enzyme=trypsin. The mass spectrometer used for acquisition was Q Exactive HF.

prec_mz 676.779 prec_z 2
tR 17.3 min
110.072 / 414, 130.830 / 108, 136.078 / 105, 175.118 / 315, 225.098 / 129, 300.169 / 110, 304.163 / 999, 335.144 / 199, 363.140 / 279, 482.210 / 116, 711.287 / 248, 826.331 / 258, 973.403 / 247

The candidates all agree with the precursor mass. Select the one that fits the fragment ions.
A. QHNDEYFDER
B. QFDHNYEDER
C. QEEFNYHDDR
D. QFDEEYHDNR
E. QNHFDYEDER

It is E, QNHFDYEDER.

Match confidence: 99%
Annotated peaks: y2+ 304.163, immonium H 110.072, y1+ 175.118, b3-NH3+ 363.140, y6+ 826.331, y5+ 711.287, y7+ 973.403, b2-H2O+ 225.098, immonium Y 136.078